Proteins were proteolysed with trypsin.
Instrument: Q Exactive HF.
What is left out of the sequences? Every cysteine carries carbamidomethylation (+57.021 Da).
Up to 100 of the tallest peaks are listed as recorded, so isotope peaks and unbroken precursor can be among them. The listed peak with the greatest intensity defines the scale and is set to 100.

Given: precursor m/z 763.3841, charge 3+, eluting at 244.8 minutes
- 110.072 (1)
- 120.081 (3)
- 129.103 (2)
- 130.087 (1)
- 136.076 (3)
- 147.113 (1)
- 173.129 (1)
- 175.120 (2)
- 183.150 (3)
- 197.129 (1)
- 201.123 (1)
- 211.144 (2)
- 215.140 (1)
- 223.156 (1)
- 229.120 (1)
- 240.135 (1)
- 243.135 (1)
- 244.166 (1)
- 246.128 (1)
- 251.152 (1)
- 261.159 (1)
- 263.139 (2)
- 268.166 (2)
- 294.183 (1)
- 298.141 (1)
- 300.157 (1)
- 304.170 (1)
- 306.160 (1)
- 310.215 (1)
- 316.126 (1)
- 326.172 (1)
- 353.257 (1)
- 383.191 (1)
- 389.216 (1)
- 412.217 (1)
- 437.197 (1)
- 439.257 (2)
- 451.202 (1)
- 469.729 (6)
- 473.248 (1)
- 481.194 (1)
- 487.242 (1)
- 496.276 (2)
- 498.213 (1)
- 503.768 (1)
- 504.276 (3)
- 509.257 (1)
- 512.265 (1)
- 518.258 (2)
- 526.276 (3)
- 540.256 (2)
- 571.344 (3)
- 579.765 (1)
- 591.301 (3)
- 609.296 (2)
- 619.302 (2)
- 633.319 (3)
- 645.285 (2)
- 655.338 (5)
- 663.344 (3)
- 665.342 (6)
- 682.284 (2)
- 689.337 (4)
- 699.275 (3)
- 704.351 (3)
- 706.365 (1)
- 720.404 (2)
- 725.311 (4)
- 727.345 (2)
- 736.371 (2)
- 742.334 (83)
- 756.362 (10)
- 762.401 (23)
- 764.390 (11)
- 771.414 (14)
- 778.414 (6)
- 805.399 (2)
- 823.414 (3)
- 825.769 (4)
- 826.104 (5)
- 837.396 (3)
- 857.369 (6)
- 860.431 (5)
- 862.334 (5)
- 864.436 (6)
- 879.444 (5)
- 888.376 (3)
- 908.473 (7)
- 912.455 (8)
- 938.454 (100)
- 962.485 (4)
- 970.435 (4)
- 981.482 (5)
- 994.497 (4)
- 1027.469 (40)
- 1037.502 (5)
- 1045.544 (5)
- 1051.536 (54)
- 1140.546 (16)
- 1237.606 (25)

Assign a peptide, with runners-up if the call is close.
CLGRPAPADLPLGLDPFCYR (near certain)

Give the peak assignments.
imm. F 120.081
imm. Y 136.076
y1 175.120
LP-CO internal 183.150
DL-CO internal 201.123
LP internal 211.144
DL internal 229.120
APA internal 240.135
a2 246.128
PLG internal 268.166
ADL internal 300.157
DLP internal 326.172
GLDP internal 383.191
b8 2+ 412.217
DLPL internal 439.257
b9 2+ 469.729
y3-NH3 481.194
b4 487.242
PLGLD internal 496.276
y3 498.213
b10 2+ 526.276
y10 2+ 619.302
y4 645.285
b6 655.338
y5-NH3 725.311
y5 742.334
b8-H2O 805.399
b8 823.414
y6 857.369
b9 938.454
y7 970.435
y8 1027.469
b10 1051.536
y9 1140.546
y10 1237.606